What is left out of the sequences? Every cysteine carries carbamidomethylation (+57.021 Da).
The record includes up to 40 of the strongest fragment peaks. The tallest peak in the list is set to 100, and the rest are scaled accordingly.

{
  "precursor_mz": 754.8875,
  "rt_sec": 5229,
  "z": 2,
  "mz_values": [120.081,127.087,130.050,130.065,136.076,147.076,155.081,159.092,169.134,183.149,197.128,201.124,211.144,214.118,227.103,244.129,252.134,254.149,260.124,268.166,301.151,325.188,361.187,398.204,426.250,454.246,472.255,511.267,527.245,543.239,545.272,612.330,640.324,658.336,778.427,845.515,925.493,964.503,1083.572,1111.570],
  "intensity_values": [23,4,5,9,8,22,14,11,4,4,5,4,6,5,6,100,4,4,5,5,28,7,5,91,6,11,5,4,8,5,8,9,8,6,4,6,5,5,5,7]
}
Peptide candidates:
1) WPLGWPVGAFPGPQ: secure, 99%
Calculated monoisotopic mass: 1507.7612 Da | Precursor mass error: -0.5 ppm | Cleavages seen: 7 of 13 | Observed mass: 1507.760 Da | Stretches of unproven order: W1-G4, P6-A9
Annotation: y2 = 244.129, y4 = 398.204, y3 = 301.151, immonium F = 120.081, y1 = 147.076, internal-PG = 155.081, immonium W = 159.092, b4 = 454.246, a5 = 612.330, b5 = 640.324, y5 = 545.272, b10 = 1111.570, internal-PVGA = 325.188, internal-PL = 211.144, a4 = 426.250, y2-NH3 = 227.103, internal-PLG = 268.166, internal-PVGAF = 472.255, y1-NH3 = 130.050, a10 = 1083.572, b9 = 964.503, internal-PV = 197.128, internal-PGP = 252.134, internal-PV-CO = 169.134, internal-PVG = 254.149, internal-PL-CO = 183.149, internal-PG-CO = 127.087

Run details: Recorded for this sample: organism: Arabidopsis thaliana; strain: Columbia; material: leaf apoplastic fluid; genotype: wild type; extract: Lys-C/trypsin digest. The proteins were cleaved with trypsin. Recorded with HCD fragmentation (instrument: Q Exactive).